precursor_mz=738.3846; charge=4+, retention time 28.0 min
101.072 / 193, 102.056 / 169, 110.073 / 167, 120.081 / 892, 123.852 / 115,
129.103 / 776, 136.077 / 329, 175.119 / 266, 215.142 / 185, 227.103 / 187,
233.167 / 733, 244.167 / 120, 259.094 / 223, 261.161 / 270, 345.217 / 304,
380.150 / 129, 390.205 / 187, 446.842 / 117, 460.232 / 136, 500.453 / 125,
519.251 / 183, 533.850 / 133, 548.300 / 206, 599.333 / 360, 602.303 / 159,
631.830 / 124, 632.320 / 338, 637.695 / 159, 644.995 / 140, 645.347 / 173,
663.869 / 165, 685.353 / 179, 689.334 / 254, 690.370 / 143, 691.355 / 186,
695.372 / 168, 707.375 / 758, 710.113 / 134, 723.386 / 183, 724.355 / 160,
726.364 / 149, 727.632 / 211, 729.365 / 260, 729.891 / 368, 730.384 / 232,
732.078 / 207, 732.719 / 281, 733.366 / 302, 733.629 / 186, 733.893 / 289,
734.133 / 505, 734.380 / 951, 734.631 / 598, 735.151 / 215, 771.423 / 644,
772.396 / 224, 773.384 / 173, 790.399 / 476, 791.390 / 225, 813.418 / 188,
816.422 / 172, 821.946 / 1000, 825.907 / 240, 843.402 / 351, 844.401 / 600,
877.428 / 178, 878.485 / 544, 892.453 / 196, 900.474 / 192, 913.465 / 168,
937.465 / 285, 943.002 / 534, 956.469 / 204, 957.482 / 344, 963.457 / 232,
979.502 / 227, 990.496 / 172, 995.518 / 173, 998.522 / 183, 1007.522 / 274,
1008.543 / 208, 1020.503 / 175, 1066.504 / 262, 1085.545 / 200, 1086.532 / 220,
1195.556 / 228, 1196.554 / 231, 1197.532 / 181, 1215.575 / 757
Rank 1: RQMSVSTFEEITKSEPERSLTEPLR [90%]
Molecular formula: C125H208N36O44S | Calculated monoisotopic mass: 2949.4866 Da | Matched intensity: 42% | Bond coverage: 11 of 24 | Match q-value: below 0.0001 | Protein match: Large ribosomal subunit protein uL2 (rplB, A0A8S0WLR4) | Protein's organism: Acididesulfobacillus acetoxydans | Order not shown by the fragments: R1-V5, S14-E15, P16-L24
Assignments: y1+ +R (175.12), y10++ (599.33), y12++ +SE (707.38), y13++ +K (771.42), y14++ +T (821.95), y14+++ (548.30), y15++ +I (878.49), y16++ +E (943.00), y17++ +E (1007.52), b5+ (602.30), b6+ +S (689.33), b7+ +T (790.40), b8+ +F (937.47), b9+ +E (1066.50), b10+ +E (1195.56), b15++ (877.43), y14-NH3++ (813.42), y17-H2O++ (998.52), b8-H2O++ (460.23), precursor-NH3++++ (734.13), FEEI internal (519.25), imm. Q (101.07), imm. E (102.06), imm. F (120.08), precursor-NH3++++ M+1 (734.38), precursor-NH3++++ M+2 (734.63), b10+ M+1 (1196.55)

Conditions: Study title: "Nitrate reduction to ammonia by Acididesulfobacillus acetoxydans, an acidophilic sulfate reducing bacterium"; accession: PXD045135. Source species: Acididesulfobacillus acetoxydans. The enzyme used for digestion was trypsin. Instrument: Orbitrap Exploris 480; fragmentation: HCD.